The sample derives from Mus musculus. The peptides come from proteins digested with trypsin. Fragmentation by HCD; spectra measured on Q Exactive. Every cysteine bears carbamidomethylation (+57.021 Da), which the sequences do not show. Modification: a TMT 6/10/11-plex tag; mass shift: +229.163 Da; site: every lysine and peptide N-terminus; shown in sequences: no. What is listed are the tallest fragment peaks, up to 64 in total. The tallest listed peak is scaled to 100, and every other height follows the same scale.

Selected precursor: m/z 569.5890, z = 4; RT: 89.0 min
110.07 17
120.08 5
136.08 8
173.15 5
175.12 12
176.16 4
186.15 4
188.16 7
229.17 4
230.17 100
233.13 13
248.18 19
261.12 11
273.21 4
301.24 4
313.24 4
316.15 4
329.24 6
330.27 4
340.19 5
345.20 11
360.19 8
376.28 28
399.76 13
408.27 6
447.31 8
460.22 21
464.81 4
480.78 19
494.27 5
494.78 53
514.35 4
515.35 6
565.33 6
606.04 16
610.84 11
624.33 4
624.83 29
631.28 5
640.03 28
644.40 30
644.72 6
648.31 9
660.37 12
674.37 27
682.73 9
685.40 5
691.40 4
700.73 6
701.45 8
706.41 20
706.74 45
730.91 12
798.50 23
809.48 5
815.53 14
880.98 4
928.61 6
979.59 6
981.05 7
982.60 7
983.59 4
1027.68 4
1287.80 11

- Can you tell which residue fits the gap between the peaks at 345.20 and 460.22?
  The difference is 115.02, which corresponds to aspartate (D), residue mass 115.03.

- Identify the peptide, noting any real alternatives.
  DDNGKPYVLPSVRK 99%

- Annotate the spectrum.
  cleaved tag = 230.17, b5²⁺ = 494.78, y9²⁺ = 644.40, b7²⁺ = 624.83, y1 = 376.28, b8²⁺ = 674.37, y5-NH3 = 798.50, b2 = 460.22, y12³⁺ = 606.04, y5 = 815.53, int PY-CO = 233.13, y5-NH3²⁺ = 399.76, b9²⁺ = 730.91, int PY = 261.12, y9 = 1287.80, b1 = 345.20, int PYV = 360.19, y4-NH3 = 701.45, Y immonium = 136.08, y5²⁺ = 408.27, y2-NH3 = 515.35, y6 = 928.61, prec-NH3⁴⁺ = 565.33, b4 = 631.28, y6²⁺ = 464.81, y7²⁺ = 514.35, y7 = 1027.68

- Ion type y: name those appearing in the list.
  y1, y5, y6, y7, y9 and y12.

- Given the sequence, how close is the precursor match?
  Error in ppm: -1.6 (calculated m/z 569.5899).

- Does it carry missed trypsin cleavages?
  1 in total, after R13.

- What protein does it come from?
  Aspartate aminotransferase, mitochondrial (Got2, P05202), residues 69 to 82.